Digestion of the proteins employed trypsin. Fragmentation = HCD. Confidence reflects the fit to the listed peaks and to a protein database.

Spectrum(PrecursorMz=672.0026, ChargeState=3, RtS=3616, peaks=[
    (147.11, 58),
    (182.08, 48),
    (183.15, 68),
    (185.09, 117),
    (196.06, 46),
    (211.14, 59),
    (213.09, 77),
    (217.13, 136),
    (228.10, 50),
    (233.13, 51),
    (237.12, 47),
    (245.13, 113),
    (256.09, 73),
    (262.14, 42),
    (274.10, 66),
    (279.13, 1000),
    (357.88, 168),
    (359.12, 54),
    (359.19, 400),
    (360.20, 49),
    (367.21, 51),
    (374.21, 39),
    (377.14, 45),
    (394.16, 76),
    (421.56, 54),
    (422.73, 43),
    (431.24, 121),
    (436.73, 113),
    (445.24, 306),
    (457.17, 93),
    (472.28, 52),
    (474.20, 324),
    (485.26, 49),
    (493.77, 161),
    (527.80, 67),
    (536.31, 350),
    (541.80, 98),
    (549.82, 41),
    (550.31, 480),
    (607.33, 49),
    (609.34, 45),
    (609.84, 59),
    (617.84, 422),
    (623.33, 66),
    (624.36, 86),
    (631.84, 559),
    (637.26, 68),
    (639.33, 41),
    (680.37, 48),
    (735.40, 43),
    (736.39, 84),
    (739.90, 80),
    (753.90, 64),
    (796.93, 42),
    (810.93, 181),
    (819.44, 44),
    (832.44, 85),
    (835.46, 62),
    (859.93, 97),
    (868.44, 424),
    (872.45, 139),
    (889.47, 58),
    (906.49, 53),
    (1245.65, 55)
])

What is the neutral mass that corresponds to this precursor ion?
Evaluating 3 × (m/z − 1.00728) gives 2012.986 Da.

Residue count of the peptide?
A total of 17 residues.

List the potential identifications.
RVPRDAGHPLYPFNDPY [99%]

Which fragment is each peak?
y2 279.13, b11(2+) 631.84, b10(2+) 550.31, b15(2+) 868.44, int PFND 474.20, b8(2+) 445.24, b14(2+) 810.93, b9(2+) 493.77, b8-17 872.45, int PF-28 217.13, int DP-28 185.09, int PF 245.13, b8-17(2+) 436.73, b10-17(2+) 541.80, b15-17(2+) 859.93, b5 624.36, int DP 213.09, y3 394.16, int PL-28 183.15, y5-18 637.26, b11-17(2+) 623.33, b13(2+) 753.90, int PL 211.14, b8 889.47, b11-17 1245.65, b9-17(2+) 485.26, b5-17 607.33, y1 182.08, b12(2+) 680.37, int FND 377.14, int PLY 374.21

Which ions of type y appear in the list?
y1, y2 and y3.

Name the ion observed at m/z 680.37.
Ion: b12(2+). m/z: 680.37. Corresponds to the first 12 residues (RVPRDAGHPLYP), charge 2+.

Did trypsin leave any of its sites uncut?
n = 2; after R1 and R4.